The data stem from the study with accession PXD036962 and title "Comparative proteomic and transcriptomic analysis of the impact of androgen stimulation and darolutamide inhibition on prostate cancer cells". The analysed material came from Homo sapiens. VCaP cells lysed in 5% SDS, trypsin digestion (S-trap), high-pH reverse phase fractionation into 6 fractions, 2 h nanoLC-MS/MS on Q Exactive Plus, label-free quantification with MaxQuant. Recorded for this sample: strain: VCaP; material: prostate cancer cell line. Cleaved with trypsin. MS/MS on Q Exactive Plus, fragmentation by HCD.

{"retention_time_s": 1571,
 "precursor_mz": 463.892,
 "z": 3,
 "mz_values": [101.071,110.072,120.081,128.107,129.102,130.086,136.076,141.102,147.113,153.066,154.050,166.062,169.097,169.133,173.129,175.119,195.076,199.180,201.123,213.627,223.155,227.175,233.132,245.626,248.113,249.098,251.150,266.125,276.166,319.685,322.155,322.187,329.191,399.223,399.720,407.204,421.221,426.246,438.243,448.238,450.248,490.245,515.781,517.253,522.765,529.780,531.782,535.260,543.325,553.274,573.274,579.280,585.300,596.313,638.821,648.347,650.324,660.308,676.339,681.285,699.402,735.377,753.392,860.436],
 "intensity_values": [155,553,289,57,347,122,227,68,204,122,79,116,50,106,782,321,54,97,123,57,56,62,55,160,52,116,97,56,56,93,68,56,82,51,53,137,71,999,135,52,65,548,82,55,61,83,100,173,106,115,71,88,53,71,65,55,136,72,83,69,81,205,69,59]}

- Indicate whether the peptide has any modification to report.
  Yes, it is modified: oxidation on M8 and oxidation on M11.

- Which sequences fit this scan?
  SIQHSISM(+15.99)PAM(+15.99)R
Confidence: very high, 99%

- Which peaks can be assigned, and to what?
  426.246 (y4-CH4SO) | 173.129 (a2) | 110.072 (imm(H)) | 490.245 (y4) | 175.119 (y1) | 735.377 (b7-H2O) | 535.260 (b5-H2O) | 245.626 (y4++) | 101.071 (imm(Q)) | 201.123 (b2) | 153.066 (y2-NH3++) | 553.274 (b5) | 329.191 (y3-CH4SO) | 753.392 (b7) | 322.155 (y2) | 860.436 (y8-CH4SO) | 213.627 (y4-CH4SO++) | 648.347 (b6-H2O)

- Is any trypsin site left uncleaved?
  Count: 0.

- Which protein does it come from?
  Isoform 4 of Tumor protein D52 (TPD52, P55327-4), residues 141 to 152 (other genes whose proteins hold it: 1).